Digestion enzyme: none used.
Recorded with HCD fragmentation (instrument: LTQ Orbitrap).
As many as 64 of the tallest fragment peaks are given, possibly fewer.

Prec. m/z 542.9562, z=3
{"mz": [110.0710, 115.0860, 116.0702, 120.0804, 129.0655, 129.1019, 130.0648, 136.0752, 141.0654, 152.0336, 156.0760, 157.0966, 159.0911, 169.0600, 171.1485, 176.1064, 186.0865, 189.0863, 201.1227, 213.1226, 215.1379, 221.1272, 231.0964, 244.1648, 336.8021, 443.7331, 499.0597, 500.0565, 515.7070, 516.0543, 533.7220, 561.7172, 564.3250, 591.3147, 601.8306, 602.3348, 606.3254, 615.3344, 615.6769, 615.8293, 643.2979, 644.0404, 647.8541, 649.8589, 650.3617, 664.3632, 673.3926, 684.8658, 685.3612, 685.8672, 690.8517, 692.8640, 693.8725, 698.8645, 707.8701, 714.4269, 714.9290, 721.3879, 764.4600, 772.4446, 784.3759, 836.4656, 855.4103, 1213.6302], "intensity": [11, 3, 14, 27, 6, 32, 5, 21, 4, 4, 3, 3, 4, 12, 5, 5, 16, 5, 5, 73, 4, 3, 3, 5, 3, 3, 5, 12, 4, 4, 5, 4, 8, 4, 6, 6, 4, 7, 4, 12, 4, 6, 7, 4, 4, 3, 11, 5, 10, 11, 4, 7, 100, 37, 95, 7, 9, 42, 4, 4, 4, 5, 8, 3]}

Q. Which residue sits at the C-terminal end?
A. Proline (P)

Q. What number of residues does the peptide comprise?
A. The peptide has 15 residues.

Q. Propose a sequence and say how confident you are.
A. {"GQFLRAVAQRCPSPP": 0.99}

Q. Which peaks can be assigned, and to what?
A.
116.0702  y1
213.1226  y2
784.3759  y7
855.4103  y8
591.3147  y11++
647.8541  y12++
721.3879  y13++
186.0865  b2
602.3348  b5
772.4446  b7
564.3250  b10++
615.8293  b11++
707.8701  b13++
169.0600  b2-NH3
1213.6302  b11-NH3
698.8645  b13-H2O++
120.0804  F immonium

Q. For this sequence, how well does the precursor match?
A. Calculation gives m/z 542.9560, hence an error of +0.5 ppm.

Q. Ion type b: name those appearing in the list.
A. b2, b5, b7, b10, b11 and b13.

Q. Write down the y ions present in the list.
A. y1, y2, y7, y8, y11, y12 and y13.

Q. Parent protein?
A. Palmitoyl-protein thioesterase 1 (PPT1, P50897), residues 118 to 132.